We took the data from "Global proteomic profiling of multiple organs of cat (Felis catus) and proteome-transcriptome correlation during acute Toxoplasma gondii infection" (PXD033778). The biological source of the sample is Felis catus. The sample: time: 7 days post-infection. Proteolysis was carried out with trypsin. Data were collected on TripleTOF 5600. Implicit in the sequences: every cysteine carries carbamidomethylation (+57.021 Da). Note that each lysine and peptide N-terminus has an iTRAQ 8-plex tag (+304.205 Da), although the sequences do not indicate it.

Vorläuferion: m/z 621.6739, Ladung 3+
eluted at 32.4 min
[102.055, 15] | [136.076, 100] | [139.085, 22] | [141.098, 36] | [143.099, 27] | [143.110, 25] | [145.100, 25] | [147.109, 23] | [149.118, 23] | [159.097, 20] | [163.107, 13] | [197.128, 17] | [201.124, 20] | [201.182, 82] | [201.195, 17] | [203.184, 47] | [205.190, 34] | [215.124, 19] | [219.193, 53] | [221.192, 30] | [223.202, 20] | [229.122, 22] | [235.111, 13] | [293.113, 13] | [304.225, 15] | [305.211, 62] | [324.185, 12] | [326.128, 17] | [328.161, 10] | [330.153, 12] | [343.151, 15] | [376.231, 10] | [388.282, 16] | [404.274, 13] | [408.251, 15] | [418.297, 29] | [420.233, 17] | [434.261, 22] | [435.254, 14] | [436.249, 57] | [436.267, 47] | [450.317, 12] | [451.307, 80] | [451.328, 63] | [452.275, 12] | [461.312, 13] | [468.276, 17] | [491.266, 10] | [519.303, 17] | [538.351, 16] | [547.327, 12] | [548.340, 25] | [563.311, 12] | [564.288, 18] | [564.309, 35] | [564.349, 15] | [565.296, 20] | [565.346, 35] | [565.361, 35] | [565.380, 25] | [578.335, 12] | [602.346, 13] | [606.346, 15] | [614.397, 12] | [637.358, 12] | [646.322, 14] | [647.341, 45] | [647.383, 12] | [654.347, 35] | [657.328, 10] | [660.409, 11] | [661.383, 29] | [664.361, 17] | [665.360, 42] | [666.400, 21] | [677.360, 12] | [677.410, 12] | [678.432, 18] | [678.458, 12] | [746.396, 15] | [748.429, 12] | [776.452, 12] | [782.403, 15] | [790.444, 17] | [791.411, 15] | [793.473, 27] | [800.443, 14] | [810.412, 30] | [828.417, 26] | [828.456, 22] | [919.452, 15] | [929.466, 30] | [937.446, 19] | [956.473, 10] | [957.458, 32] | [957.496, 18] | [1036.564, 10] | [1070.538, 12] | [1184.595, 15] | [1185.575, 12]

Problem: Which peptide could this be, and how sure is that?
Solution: MQTYEIDLNK
Match probability: 0.99

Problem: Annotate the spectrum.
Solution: y1 451.307, y2 565.361, y3 678.432, y4 793.473, b1 436.249, b2 564.309, b3 665.360, b4 828.417, b5 957.458, b6 1070.538, b7 1185.575, y2-NH3 548.340, y4-NH3 776.452, b3-H2O 647.341, b4-H2O 810.412, a1 408.251, a3 637.358, a5 929.466, immonium E 102.055, immonium Y 136.076, intact tag 305.211

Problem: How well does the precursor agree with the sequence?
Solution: A theoretical m/z of 621.6762 puts the error at -3.8 ppm.

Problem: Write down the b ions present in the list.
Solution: b1, b2, b3, b4, b5, b6 and b7.

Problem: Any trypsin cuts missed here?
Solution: None were missed.